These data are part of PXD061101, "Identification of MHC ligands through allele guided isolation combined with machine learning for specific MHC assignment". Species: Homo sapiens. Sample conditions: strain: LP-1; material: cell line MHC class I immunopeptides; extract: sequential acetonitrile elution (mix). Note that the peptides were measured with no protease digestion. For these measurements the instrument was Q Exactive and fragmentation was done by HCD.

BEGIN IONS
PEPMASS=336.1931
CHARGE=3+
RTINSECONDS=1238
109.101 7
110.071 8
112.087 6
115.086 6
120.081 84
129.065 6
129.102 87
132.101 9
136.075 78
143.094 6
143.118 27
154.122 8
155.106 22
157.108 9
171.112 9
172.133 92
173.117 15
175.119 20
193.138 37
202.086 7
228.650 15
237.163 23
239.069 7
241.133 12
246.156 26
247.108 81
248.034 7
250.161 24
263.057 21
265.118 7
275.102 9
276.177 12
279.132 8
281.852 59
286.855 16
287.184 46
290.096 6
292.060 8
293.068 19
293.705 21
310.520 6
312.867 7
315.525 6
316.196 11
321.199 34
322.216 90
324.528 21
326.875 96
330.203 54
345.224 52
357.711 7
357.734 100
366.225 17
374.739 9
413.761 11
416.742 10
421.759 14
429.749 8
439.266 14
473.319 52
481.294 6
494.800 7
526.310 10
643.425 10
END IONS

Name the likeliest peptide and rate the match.
EYAGLKVAR
Chance of being right: 99%

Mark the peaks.
357.734 y7^2 | 322.216 y6^2 | 136.075 imm Y | 345.224 y3 | 473.319 y4 | 246.156 y2 | 237.163 y4^2 | 293.705 y5^2 | 175.119 y1 | 228.650 y4-NH3^2 | 173.117 y3^2 | 439.266 y8^2 | 643.425 y6 | 157.108 y1-H2O | 275.102 b2-H2O | 265.118 a2 | 112.087 imm R-NH3

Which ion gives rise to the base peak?
mz=357.734; ion=y7^2; description=the last 7 residues (AGLKVAR), charge 2+

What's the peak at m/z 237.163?
The signal at m/z 237.163 corresponds to y4^2, namely the last 4 residues (KVAR), charge 2+.

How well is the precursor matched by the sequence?
m/z calculated: 336.1942. Resulting error: -3.2 ppm.